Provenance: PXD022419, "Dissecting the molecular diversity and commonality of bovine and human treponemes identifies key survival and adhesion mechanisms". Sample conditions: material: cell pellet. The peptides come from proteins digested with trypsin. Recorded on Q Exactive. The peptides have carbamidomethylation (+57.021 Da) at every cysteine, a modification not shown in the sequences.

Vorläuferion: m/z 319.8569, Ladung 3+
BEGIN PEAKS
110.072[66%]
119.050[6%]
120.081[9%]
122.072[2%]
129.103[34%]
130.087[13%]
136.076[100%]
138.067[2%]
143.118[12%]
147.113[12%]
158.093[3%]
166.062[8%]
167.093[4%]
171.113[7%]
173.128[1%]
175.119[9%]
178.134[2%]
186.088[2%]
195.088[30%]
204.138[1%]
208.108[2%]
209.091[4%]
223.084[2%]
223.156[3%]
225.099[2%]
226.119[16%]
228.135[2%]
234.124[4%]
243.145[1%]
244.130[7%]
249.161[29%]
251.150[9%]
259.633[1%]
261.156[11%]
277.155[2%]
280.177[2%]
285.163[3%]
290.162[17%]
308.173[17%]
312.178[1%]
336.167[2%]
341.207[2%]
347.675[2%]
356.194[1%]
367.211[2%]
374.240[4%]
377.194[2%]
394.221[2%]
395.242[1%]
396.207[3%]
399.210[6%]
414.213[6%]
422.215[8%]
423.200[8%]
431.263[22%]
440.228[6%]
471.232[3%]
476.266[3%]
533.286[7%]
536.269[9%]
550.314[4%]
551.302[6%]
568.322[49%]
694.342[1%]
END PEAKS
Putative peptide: LYIHGLNK (confidence 0.99)
Molecular formula: C45H72N12O11
Precursor mass error: +4.7 ppm
Intensity explained: 73%
Bond coverage: 6 of 7
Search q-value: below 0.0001
Protein: Uncharacterized protein (HMPREF9195_00522, A0AA87NUL4)
Position in protein: 254-261
Neutral mass: 956.549 Da
Residues the ladder does not order: L1-Y2
Identified fragments: 110.072 = Imm-H; 129.103 = y1-H2O; 130.087 = y1-NH3; 136.076 = Imm-Y; 143.118 = internal GL-CO; 147.113 = y1; 167.093 = internal HG-CO; 171.113 = internal GL; 195.088 = internal HG; 223.156 = internal IH-CO; 228.135 = internal LN; 243.145 = y2-H2O; 244.130 = y2-NH3; 249.161 = a2; 251.150 = internal IH; 261.156 = y2; 277.155 = b2; 308.173 = internal IHG; 341.207 = y6++; 374.240 = y3; 414.213 = internal YIH; 422.215 = internal HGLN; 431.263 = y4; 568.322 = y5